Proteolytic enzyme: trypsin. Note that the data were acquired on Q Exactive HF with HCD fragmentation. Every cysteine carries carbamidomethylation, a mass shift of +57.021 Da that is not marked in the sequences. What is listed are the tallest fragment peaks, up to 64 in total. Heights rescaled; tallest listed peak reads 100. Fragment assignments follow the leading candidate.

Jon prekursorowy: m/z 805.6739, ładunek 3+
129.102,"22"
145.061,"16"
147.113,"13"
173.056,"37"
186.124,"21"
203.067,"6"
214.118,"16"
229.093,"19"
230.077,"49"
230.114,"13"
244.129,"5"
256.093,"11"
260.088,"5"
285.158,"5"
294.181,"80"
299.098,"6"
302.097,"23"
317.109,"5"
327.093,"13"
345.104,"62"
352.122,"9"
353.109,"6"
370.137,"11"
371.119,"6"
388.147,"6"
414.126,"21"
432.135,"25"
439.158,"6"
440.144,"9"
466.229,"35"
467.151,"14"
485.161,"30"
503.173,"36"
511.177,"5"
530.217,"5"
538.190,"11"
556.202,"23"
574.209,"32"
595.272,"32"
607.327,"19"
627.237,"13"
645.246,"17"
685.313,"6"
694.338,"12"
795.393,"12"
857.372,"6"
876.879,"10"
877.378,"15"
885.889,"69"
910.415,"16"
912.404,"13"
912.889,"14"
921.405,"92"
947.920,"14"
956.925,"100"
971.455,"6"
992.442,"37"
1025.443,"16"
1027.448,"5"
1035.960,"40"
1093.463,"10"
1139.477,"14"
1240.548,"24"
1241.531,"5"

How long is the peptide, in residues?
It contains 24 residues.

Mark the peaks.
129.102 → y1-H2O
145.061 → a2
147.113 → y1
173.056 → b2
203.067 → int(DS)
214.118 → int(AAA)
230.077 → b3
230.114 → int(SAA)
244.129 → int(DK)
260.088 → int(GDS)
294.181 → y2
302.097 → int(EGD)
317.109 → a4
327.093 → b4-H2O
345.104 → b4
414.126 → b5-H2O
432.135 → b5
466.229 → y4
485.161 → b6-H2O
503.173 → b6
556.202 → b7-H2O
574.209 → b7
595.272 → y5
627.237 → b8-H2O
645.246 → b8
694.338 → y6
795.393 → y7
857.372 → y15 2+
876.879 → y16-H2O 2+
877.378 → y16-NH3 2+
885.889 → y16 2+
910.415 → y8
912.404 → y17-H2O 2+
912.889 → y17-NH3 2+
921.405 → y17 2+
947.920 → y18-H2O 2+
956.925 → y18 2+
992.442 → y19 2+
1025.443 → y9
1027.448 → y20-NH3 2+
1035.960 → y20 2+
1093.463 → y21 2+
1139.477 → y10

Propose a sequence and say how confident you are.
DGGDSAAAGTEDKTNDDTVEGDFK
Conf.: 99%